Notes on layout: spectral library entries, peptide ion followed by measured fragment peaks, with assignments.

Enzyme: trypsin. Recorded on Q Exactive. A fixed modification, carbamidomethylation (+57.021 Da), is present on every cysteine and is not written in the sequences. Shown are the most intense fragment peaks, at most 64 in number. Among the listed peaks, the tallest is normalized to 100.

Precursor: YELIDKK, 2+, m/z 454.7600
101.069 11
102.056 7 E immonium
110.072 17
112.088 2
113.072 2
119.050 7
129.066 4
129.103 31 y1-18
130.087 6 y1-17
136.076 100 Y immonium
141.103 1
147.045 3
147.113 9 y1
155.082 15
158.093 3
169.098 2
175.120 15
181.061 3
183.077 8
186.124 3
199.072 2
199.181 5 LI-28 internal
202.087 5
209.092 3
209.141 2
215.140 3 EL-28 internal
217.083 2
221.104 4
225.099 2
226.082 2
226.119 12
227.103 2
227.177 2 LI internal
243.134 3 EL internal
244.130 15 DK internal
249.098 4
253.095 5
257.198 2 y2-18
265.119 29 a2
273.136 2
274.188 3
275.209 20 y2
280.131 3
288.204 2
293.114 14 b2
301.130 3
311.137 3
368.191 2
376.705 2
390.238 8 y3
399.201 3
406.199 2 b3
411.255 8
495.223 2
503.319 4 y4
563.322 2
574.313 16
616.405 11 y5
691.379 2
711.372 13
727.442 2 y6-18
745.448 5 y6
822.401 8
839.433 4
Certainty: 0.99

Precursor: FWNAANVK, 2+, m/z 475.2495
103.054 6
118.066 1
120.081 100 F immonium
129.102 11 y1-18
130.065 10
130.086 5 y1-17
132.081 13
147.092 14
147.112 9 y1
158.094 6
159.092 32 W immonium
169.061 2
169.076 2
175.087 82
186.123 5 NV-28 internal
187.087 13
187.144 5
213.087 3
214.098 1
214.118 2 NV internal
229.130 2
240.098 3
246.181 8 y2
257.125 17 NAA internal
261.139 5
284.104 4
285.155 2 ANV internal
289.133 2
301.131 4 WN internal
306.161 27 a2
311.172 2
315.202 1
327.146 1
328.198 2
334.154 7 b2
337.115 1
339.113 9
343.198 5 y3-17
354.141 2
356.192 1 AANV internal
360.225 10 y3
371.166 45 NAAN internal
384.683 1
414.236 1 y4-17
424.228 1
425.210 2
431.263 12 y4
436.178 1
442.243 1
448.196 1 b3
453.206 2
470.236 8
502.299 9 y5
540.221 2
599.315 3 y6-17
616.343 28 y6
675.220 2
771.393 7
785.393 3 y7-17
802.418 5 y7
Certainty: 0.99